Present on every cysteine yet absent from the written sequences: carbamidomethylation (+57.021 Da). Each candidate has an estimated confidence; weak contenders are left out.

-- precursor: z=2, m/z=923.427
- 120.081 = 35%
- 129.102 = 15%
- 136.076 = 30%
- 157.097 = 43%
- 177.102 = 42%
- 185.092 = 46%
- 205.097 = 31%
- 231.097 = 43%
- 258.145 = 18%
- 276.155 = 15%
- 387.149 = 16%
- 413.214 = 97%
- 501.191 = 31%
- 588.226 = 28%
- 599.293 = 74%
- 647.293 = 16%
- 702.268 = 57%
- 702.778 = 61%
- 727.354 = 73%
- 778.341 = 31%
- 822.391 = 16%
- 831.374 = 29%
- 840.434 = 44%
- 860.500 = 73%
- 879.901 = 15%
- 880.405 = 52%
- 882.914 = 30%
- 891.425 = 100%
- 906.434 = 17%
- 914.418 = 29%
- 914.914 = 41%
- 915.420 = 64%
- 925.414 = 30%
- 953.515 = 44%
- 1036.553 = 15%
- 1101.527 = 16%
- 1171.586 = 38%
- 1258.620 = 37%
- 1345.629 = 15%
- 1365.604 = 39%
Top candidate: SPSDNSSAM[+15.9949]LLQWHEK
Certainty: 0.99
Mods: oxidation on M9; Calculated monoisotopic mass: 1844.8363 Da; Intensity explained: 59%; Protein match: Actin-related protein 2/3 complex subunit 5 (ARPC5, O15511); Position in protein: 116-131
Fragment annotation:
m/z 891.425: prec-CH4SO++
m/z 413.214: y3
m/z 599.293: y4
m/z 727.354: y5
m/z 915.420: prec-NH3++ M+1
m/z 185.092: b2
m/z 840.434: y6
m/z 953.515: y7
m/z 157.097: a2
m/z 914.914: prec-NH3++
m/z 1171.586: y9
m/z 1258.620: y10
m/z 501.191: b5
m/z 914.418: prec-H2O++
m/z 831.374: y14++
m/z 588.226: b6
m/z 258.145: y2-H2O
m/z 387.149: b4
m/z 129.102: y1-H2O
m/z 276.155: y2
m/z 879.901: y15++
m/z 1036.553: y8-CH4SO

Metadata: The specimen is from Homo sapiens. Fragmentation technique: HCD.